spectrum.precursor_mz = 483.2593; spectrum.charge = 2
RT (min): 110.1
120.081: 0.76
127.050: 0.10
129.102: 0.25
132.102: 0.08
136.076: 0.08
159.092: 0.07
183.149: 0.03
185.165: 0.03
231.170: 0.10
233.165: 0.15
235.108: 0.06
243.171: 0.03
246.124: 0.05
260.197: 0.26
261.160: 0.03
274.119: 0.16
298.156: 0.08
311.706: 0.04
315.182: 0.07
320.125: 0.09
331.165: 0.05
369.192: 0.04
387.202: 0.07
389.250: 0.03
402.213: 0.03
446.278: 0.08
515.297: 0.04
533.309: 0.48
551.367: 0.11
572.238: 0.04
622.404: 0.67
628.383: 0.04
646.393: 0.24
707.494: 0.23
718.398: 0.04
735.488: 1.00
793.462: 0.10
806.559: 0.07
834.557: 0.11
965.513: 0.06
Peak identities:
Imm-F: 120.081
y1: 132.102
Imm-W: 159.092
y2-NH3: 243.171
y2: 260.197
b3: 320.125
internal LSW-H2O: 369.192
internal LSW: 387.202
internal SWK: 402.213
y3: 446.278
y4-H2O: 515.297
y4: 533.309
y5-H2O: 628.383
y5: 646.393
y6: 793.462
precursor: 965.513
Top candidate: GDFLSWKL 99%
PTMs: none; Backbone bonds with an ion: 6 of 7; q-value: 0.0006; Protein's organism: Homo sapiens; Observed mass: 964.504 Da; Order taken from the database: G1-D2

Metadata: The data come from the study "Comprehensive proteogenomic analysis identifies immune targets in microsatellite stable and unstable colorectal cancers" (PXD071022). Sample from Homo sapiens. Sample conditions: material: primary tumor tissue (large intestine); clinical group: colorectal adenocarcinoma; extract: HLA class I peptides (W6/32 immunoprecipitation). The peptides were not produced by a protease digestion step. Data acquired on Orbitrap Ascend.